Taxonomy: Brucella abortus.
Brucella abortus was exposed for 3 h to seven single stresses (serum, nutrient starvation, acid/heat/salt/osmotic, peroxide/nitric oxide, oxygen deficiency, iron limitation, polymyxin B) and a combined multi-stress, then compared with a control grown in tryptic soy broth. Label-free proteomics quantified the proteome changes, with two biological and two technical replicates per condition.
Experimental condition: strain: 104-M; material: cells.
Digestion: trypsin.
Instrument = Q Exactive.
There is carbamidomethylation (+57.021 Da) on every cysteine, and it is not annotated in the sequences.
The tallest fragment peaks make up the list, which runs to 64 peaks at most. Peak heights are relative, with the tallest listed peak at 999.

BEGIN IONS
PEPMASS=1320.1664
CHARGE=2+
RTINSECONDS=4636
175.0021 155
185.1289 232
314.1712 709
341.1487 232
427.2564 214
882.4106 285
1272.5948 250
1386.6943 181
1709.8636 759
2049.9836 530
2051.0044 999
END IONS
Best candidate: ALELYPDQPQVLNYLGYSWVDR, probability 90%
Formula: C123H179N29O36 | Calculated monoisotopic mass: 2638.3068 Da | Precursor error: +4.4 ppm | Intensity explained: 87% | Cleavages seen: 7 of 21 | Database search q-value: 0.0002 | Protein: TPR domain protein (BruAb1_0425, Q57EW3) | Species: Brucella abortus | Residues whose order the peaks leave open: A1-L2, P6-Q8, P9-L12, N13-L15, G16-R22
Labelled peaks:
m/z 185.13: b2
m/z 314.17: b3
m/z 427.26: b4
m/z 882.41: y7
m/z 1272.59: y10
m/z 1709.86: y14
m/z 2049.98: y17
m/z 2051.00: y17 isotope